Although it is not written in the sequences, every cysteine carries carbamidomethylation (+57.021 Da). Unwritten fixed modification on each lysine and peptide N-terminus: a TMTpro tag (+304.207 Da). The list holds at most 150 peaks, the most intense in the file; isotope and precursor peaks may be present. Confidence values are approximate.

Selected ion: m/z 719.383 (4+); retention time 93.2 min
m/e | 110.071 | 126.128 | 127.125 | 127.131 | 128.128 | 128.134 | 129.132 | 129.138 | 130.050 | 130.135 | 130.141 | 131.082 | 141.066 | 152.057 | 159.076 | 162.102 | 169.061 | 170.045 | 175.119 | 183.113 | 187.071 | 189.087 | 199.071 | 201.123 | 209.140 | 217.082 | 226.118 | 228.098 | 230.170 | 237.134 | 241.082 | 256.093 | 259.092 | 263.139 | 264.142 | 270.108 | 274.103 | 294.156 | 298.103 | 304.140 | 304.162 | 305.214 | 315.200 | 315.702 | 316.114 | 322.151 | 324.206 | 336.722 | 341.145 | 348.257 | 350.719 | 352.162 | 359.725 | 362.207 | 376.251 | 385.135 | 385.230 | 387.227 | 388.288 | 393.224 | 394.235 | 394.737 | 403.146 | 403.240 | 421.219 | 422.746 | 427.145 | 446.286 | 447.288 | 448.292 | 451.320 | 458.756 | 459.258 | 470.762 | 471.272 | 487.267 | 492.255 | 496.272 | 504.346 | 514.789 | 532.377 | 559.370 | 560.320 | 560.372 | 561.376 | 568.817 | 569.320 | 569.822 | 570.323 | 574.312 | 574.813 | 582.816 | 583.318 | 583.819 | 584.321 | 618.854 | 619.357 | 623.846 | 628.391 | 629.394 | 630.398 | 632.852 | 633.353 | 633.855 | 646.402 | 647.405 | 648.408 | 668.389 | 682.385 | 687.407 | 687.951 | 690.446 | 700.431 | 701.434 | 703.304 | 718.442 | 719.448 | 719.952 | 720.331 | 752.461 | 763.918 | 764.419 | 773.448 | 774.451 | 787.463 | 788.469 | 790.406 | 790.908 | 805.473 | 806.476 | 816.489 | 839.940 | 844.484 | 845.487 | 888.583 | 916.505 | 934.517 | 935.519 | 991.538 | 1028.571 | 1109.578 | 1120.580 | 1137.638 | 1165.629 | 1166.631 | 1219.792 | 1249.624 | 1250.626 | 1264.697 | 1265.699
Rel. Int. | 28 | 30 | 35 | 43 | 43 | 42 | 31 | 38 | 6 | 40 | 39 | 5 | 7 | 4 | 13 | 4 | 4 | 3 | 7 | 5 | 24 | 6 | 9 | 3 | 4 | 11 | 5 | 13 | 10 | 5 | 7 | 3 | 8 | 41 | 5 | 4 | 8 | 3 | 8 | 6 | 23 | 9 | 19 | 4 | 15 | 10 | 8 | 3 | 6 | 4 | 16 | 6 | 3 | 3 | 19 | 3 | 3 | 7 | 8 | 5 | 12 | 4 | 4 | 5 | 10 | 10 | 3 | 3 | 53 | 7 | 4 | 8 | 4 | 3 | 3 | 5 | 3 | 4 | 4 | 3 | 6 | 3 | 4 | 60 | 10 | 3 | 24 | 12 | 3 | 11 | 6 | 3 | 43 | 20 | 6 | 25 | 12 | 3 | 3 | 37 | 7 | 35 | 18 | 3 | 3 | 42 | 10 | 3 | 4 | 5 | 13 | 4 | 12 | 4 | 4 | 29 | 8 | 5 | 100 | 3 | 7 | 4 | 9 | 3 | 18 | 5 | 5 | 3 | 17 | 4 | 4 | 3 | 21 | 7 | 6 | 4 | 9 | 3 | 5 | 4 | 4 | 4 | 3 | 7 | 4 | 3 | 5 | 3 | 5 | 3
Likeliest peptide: AALSASEGEEVPQDKAPSHVPF 0.99
PTMs: only the fixed ones; Calculated monoisotopic mass: 2873.5056 Da; Share of listed intensity explained: 52%; Cleavages seen: 12 of 21; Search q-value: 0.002; Measured neutral mass: 2873.503 Da; Cleavage: one end was not made by the enzyme
Fragment ions: 110.071 -> immonium H, 126.128 -> reporter ion, 127.125 -> reporter ion, 127.131 -> reporter ion, 128.128 -> reporter ion, 128.134 -> reporter ion, 129.132 -> reporter ion, 129.138 -> reporter ion, 130.135 -> reporter ion, 130.141 -> reporter ion, 256.093 -> int SEG-18, 263.139 -> y(2), 264.142 -> y(2) isotope, 274.103 -> int SEG, 298.103 -> int EGE-18, 304.140 -> int PSH-18, 305.214 -> tag ion, 316.114 -> int EGE, 322.151 -> int PSH, 341.145 -> int PQD, 348.257 -> a(1), 362.207 -> y(3), 376.251 -> b(1), 403.146 -> int SEGE, 421.219 -> int PSHV, 447.288 -> b(2), 448.292 -> b(2) isotope, 532.377 -> a(3), 560.372 -> b(3), 561.376 -> b(3) isotope, 629.394 -> b(4)-18, 630.398 -> b(4)-18 isotope, 647.405 -> b(4), 648.408 -> b(4) isotope, 700.431 -> b(5)-18, 701.434 -> b(5)-18 isotope, 763.918 -> y(11)^2+, 764.419 -> y(11)^2+ isotope, 773.448 -> int PQDK, 774.451 -> int PQDK isotope, 787.463 -> b(6)-18, 788.469 -> b(6)-18 isotope, 805.473 -> b(6), 806.476 -> b(6) isotope, 844.484 -> int PQDKA, 845.487 -> int PQDKA isotope, 916.505 -> b(7)-18, 934.517 -> b(7), 935.519 -> b(7) isotope, 991.538 -> b(8), 1120.580 -> b(9), 1249.624 -> b(10), 1250.626 -> b(10) isotope

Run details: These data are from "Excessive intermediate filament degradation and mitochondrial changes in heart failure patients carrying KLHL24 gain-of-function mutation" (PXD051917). Sample source (organism): Homo sapiens. The protease used was trypsin. Note that the data were acquired on Orbitrap Exploris 480 with HCD fragmentation.